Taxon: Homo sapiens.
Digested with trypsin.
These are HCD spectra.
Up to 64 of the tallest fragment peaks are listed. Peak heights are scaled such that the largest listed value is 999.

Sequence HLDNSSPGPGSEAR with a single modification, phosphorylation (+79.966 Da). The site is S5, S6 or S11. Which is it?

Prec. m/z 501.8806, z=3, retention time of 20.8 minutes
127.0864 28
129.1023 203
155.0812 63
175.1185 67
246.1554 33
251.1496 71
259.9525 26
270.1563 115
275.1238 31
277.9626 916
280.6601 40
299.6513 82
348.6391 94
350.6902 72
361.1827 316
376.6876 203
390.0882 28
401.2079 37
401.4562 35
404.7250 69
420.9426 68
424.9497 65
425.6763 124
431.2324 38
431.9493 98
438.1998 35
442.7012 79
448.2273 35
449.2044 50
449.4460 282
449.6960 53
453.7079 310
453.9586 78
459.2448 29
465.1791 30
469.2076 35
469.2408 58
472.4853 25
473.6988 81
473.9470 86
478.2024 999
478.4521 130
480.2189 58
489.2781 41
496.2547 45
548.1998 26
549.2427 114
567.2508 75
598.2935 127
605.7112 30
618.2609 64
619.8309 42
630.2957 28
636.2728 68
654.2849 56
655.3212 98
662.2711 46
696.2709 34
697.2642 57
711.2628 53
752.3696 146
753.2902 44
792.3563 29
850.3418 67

S11 carries the modification: HLDNSSPGPGS(+79.97)EAR. Placement on S11 fits y6++ at 348.6391, y8++ at 425.6763 and y8 at 850.3418; placement on S6 does not. y6++ at 348.6391, y8++ at 425.6763 and b5 at 567.2508: consistent with S11, not with S5.

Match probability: 99%
Interpreted peaks:
  376.69 y8-H3PO4++
  752.37 y8-H3PO4
  598.29 y6-H3PO4
  425.68 y8++
  549.24 b5-H2O
  348.64 y6++
  299.65 y6-H3PO4++
  567.25 b5
  251.15 b2
  636.27 b6-H2O
  175.12 y1
  850.34 y8
  480.22 b4
  654.28 b6
  753.29 y7
  696.27 y6
  246.16 y2
  275.12 b5-H2O++